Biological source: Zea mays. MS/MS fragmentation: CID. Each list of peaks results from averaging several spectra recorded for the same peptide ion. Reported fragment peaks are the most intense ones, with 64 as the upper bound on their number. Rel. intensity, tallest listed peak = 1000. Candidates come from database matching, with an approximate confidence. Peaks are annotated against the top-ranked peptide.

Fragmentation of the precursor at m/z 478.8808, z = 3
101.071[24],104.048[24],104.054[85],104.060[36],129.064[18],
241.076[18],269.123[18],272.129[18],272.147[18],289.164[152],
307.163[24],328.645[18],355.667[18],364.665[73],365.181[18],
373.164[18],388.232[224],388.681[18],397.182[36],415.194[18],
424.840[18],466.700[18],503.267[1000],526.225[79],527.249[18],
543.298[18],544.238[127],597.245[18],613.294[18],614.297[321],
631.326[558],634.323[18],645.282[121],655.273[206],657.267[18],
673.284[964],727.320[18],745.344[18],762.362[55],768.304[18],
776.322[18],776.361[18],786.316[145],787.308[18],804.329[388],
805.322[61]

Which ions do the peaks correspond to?
289.164 [y(2)], 388.232 [y(3)], 503.267 [y(4)], 631.326 [y(5)], 762.362 [y(6)], 415.194 [b(3)], 544.238 [b(4)], 673.284 [b(5)], 804.329 [b(6)], 466.700 [b(7) 2+], 272.129 [y(2)-NH3], 613.294 [y(5)-H2O], 614.297 [y(5)-NH3], 307.163 [y(5)-H2O 2+], 745.344 [y(6)-NH3], 373.164 [y(6)-NH3 2+], 269.123 [b(2)-NH3], 397.182 [b(3)-H2O], 526.225 [b(4)-H2O], 655.273 [b(5)-H2O], 786.316 [b(6)-H2O], 787.308 [b(6)-NH3], 645.282 [a(5)], 776.322 [a(6)], 101.071 [immonium Q], 104.054 [immonium M], 805.322 [b(6) 13C]

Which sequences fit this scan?
EREEEMQDVNR [very strong]